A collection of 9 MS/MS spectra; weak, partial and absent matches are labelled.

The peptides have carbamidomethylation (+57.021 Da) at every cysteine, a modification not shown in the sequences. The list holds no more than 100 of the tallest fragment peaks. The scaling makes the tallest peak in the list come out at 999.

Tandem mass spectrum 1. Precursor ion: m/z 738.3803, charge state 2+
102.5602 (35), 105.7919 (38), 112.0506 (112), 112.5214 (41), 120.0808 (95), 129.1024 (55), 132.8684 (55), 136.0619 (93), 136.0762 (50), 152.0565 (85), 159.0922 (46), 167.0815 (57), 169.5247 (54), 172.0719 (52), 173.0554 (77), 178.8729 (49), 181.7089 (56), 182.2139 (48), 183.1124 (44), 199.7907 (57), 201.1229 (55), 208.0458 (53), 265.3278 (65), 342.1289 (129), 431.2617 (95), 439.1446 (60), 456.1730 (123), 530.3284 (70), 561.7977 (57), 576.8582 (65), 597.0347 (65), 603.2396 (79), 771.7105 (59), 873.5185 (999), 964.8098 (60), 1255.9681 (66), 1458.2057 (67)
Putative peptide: DPENFPFVVLGNK (90%)
Mods: none
Chemical formula: C69H102N16O20
Share of listed intensity explained: 52%
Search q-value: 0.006
Annotated peaks: 120.0808 imm. F, 129.1024 y1-H2O, 172.0719 int(GN), 342.1289 b3, 431.2617 y4, 439.1446 b4-NH3, 456.1730 b4, 530.3284 y5, 603.2396 b5, 873.5185 y8

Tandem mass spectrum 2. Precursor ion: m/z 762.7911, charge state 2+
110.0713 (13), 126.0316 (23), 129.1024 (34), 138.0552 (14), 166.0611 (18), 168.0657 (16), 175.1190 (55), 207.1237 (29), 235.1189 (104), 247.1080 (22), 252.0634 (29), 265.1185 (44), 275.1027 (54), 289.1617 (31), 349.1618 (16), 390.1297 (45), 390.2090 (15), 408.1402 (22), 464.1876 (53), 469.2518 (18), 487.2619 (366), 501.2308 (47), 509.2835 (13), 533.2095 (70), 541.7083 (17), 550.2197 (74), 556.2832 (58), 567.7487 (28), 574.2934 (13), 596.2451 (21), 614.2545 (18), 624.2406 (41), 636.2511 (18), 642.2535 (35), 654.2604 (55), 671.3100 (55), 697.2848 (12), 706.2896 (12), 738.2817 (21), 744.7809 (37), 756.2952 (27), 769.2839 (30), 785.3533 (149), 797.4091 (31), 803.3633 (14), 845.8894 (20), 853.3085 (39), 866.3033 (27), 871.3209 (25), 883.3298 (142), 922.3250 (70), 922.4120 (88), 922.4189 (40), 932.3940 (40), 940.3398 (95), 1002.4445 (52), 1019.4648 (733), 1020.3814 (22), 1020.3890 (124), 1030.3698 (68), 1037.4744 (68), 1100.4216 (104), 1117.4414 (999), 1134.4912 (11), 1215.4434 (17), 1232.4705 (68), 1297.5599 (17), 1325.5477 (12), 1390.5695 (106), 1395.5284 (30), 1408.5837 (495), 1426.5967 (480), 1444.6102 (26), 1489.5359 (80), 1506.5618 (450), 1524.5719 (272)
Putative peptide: none found

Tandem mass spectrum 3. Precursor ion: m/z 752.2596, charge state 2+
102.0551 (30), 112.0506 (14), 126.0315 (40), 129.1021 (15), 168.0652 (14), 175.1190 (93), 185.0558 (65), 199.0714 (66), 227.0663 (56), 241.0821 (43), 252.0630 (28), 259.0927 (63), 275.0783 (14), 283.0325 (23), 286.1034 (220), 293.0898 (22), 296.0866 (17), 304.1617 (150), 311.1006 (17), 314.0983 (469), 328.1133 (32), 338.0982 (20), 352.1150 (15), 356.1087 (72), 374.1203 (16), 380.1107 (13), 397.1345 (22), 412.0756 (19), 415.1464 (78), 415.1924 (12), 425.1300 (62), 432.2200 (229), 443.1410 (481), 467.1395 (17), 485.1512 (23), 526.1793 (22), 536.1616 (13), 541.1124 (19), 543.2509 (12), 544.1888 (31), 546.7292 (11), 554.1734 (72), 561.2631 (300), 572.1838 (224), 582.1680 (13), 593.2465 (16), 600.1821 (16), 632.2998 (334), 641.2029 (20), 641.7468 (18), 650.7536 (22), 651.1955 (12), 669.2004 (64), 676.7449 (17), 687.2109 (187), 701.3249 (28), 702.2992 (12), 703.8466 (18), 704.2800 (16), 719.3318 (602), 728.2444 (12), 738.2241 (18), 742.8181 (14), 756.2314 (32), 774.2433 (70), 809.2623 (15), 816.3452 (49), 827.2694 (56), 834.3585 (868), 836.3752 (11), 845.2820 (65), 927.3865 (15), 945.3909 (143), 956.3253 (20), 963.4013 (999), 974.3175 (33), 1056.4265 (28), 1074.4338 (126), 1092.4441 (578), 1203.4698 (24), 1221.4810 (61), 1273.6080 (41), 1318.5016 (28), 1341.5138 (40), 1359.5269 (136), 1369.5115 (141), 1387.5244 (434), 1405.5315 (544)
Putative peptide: unknown

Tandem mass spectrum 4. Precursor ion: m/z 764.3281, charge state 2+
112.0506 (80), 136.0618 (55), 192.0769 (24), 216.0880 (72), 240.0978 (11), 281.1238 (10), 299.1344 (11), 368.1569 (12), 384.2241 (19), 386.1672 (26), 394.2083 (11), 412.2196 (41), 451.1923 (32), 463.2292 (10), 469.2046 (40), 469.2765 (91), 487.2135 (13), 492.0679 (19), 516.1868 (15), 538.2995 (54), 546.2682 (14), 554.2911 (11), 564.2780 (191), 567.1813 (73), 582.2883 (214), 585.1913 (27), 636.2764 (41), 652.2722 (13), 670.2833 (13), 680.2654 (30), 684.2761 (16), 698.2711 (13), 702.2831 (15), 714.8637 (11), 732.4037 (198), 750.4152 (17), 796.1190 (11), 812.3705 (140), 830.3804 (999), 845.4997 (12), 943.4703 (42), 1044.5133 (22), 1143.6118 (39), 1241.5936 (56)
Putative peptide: TSS(+79.97)QTIPPS(+79.97)PGPAK (85%)
Mods: phosphorylation on S3 and phosphorylation on S9
Chemical formula: C59H100N16O27P2
Share of listed intensity explained: 65%
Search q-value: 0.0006
Annotated peaks: 386.1672 b4-H3PO4, 463.2292 y9-H2O^2, 469.2765 y5, 487.2135 b5-H3PO4, 516.1868 int(PPS(+79.97)PG), 538.2995 y6-H3PO4, 567.1813 b5-H2O, 585.1913 b5, 636.2764 y6, 670.2833 y12^2, 680.2654 b6-H2O, 698.2711 b6, 732.4037 y8-H3PO4, 812.3705 y8-H2O, 830.3804 y8, 943.4703 y9, 1044.5133 y10, 1241.5936 y12-H3PO4

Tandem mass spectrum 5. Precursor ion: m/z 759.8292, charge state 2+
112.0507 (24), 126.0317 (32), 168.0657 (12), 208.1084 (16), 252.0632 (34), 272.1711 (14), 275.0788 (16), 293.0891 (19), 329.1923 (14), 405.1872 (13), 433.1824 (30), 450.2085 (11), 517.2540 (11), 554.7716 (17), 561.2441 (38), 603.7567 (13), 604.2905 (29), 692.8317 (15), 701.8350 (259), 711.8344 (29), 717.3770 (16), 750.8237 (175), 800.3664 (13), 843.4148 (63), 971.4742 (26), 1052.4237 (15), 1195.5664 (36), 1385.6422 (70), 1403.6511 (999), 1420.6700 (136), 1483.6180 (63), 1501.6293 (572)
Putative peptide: QPSHQGS(+79.97)ISGMGPR (98%)
Mods: phosphorylation on S7
Chemical formula: C58H96N21O23PS
Share of listed intensity explained: 18%
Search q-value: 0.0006
Annotated peaks: 208.1084 b2-H2O, 272.1711 y2, 329.1923 y3, 433.1824 b4-NH3, 450.2085 b4, 517.2540 y5, 554.7716 y11-H3PO4^2, 561.2441 b5-NH3, 603.7567 y11^2, 604.2905 y6, 750.8237 precursor-H2O^2, 843.4148 y9-H3PO4, 971.4742 y10-H3PO4, 1052.4237 y10-NH3, 1195.5664 y12-H3PO4

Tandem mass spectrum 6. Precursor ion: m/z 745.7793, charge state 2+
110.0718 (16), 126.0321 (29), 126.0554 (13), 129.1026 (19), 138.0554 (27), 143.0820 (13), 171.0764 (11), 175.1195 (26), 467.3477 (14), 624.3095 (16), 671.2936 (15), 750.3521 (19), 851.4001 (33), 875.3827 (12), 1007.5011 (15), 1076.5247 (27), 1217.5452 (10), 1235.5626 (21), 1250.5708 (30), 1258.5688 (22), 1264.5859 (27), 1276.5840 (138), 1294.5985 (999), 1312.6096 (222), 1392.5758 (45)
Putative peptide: S(+79.97)MSRTGS(+79.97)FGSTGR (45%) or SMS(+79.97)RTGS(+79.97)FGSTGR (25%) or S(+79.97)MSRT(+79.97)GSFGSTGR (5%)
Annotated peaks, assuming the first: 175.1195 y1, 624.3095 y6, 750.3521 y8-H3PO4, 851.4001 y9-H3PO4, 1007.5011 y10-H3PO4

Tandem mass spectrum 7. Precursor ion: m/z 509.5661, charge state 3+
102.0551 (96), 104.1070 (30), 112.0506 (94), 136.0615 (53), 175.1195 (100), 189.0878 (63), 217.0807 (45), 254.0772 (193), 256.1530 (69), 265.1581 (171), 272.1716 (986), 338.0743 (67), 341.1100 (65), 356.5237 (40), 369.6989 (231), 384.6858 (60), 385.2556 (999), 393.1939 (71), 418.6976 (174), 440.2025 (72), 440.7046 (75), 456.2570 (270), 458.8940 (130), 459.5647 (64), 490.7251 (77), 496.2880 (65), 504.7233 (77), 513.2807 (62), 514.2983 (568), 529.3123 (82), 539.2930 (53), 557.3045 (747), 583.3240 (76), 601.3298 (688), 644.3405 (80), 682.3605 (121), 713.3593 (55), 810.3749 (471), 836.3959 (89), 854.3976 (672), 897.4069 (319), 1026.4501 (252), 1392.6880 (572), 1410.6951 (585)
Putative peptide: LRGETSS(+79.97)DSELPR (95%)
Mods: phosphorylation on S7
Chemical formula: C58H100N19O27P
Share of listed intensity explained: 51%
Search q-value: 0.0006
Annotated peaks: 102.0551 imm. E, 175.1195 y1, 189.0878 int(TS), 217.0807 int(SE), 272.1716 y2, 385.2556 y3, 393.1939 y7-H3PO4^2, 456.2570 b4, 496.2880 y4-H2O, 514.2983 y4, 529.3123 a5, 539.2930 b5-H2O, 557.3045 b5, 583.3240 y5-H2O, 601.3298 y5, 644.3405 b6, 713.3593 b7-H3PO4

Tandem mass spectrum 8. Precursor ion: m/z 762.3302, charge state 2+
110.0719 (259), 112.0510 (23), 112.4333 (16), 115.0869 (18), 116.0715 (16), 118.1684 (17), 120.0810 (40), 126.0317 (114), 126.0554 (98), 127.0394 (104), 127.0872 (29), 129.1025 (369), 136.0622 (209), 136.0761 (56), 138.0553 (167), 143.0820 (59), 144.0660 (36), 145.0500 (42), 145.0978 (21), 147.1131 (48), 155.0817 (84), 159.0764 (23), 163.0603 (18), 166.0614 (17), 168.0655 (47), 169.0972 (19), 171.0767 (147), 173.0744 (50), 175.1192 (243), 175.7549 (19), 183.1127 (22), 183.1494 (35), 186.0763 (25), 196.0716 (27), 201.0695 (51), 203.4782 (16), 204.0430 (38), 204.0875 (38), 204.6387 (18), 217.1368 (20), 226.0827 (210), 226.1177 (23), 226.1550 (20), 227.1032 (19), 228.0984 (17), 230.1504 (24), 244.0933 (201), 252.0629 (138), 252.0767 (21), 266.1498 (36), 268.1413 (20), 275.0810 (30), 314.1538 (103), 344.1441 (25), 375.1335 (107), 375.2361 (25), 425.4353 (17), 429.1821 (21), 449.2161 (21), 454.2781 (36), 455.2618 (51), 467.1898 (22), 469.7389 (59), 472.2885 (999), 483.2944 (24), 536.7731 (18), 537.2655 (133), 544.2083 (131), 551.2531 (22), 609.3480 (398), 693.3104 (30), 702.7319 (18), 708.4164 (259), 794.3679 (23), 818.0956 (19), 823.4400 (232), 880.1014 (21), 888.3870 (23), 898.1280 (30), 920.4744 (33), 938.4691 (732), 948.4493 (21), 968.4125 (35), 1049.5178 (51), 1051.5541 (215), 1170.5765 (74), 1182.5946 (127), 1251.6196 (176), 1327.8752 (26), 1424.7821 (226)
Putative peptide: SSS(+79.97)MIDDVHPTVR (70%) or S(+79.97)SSMIDDVHPTVR (20%) or SS(+79.97)SMIDDVHPTVR (10%)
Annotated peaks, assuming the first: 110.0719 imm. H, 175.1192 y1, 244.0933 b3-H3PO4, 344.1441 int(IDD), 375.1335 b4-H3PO4, 375.2361 y3, 449.2161 int(DVHP), 454.2781 y4-H2O, 455.2618 y4-NH3, 467.1898 int(DDVH), 469.7389 y8^2, 472.2885 y4, 609.3480 y5, 708.4164 y6, 823.4400 y7, 938.4691 y8, 1051.5541 y9, 1182.5946 y10, 1251.6196 y11-H3PO4

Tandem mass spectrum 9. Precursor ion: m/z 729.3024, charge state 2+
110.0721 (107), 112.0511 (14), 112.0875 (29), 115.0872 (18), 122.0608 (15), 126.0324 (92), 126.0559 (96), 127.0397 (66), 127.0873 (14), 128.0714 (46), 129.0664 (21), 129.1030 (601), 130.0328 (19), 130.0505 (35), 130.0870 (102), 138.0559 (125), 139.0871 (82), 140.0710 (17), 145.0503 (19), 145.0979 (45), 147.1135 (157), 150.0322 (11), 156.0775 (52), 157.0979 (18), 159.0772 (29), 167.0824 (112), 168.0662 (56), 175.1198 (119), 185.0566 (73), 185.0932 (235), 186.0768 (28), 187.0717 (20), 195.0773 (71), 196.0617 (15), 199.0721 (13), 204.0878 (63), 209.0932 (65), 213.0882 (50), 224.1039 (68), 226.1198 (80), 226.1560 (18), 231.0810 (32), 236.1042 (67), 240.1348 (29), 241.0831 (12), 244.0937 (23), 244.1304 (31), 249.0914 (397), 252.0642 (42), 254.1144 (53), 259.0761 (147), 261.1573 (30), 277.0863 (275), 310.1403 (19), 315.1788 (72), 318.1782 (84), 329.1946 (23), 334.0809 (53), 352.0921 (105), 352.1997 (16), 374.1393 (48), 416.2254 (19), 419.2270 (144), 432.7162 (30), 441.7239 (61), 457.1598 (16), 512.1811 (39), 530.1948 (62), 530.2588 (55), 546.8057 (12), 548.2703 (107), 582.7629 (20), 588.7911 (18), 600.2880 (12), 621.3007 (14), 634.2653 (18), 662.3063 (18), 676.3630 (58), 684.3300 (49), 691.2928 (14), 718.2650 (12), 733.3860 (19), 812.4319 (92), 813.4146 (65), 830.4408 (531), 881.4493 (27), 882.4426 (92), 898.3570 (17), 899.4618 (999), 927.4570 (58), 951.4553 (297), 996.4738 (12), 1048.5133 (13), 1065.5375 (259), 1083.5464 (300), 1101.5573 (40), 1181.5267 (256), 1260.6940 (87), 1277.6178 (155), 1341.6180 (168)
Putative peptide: M(+15.99)EPSS(+79.97)PGKETGNK (95%)
Mods: oxidation on M1 and phosphorylation on S5
Chemical formula: C55H93N16O26PS
Share of listed intensity explained: 59%
Annotated peaks: 129.1030 y1-H2O, 130.0870 y1-NH3, 147.1135 y1, 157.0979 int(PS-CO), 159.0772 int(TG), 167.0824 int(PS-H2O), 185.0932 int(PS), 213.0882 b2-CH4SO, 244.1304 y2-NH3, 249.0914 a2, 259.0761 b2-H2O, 261.1573 y2, 277.0863 b2, 310.1403 b3-CH4SO, 318.1782 y3, 334.0809 int(PSS(+79.97)-H2O), 352.0921 int(PSS(+79.97)), 374.1393 b3, 419.2270 y4, 530.1948 b5-H3PO4, 530.2588 y5-H2O, 548.2703 y5, 634.2653 int(PSS(+79.97)PGK), 676.3630 y6, 733.3860 y7, 812.4319 y8-H2O, 813.4146 y8-NH3, 830.4408 y8, 899.4618 y9-H3PO4, 1083.5464 y11-H3PO4, 1181.5267 y11

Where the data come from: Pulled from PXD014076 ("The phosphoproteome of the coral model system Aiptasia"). The specimen is from Exaiptasia diaphana. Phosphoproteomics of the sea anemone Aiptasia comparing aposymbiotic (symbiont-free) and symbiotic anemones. Urea lysis, FASP trypsin/Lys-C digestion, high pH reversed-phase fractionation, TiO2 phosphopeptide enrichment, nanoLC on C18 with Q Exactive HF (DDA) or Orbitrap Fusion Lumos (DIA). The peptides come from proteins digested with trypsin. Where isotope peaks gave a fragment's charge, it was converted to its singly charged m/z.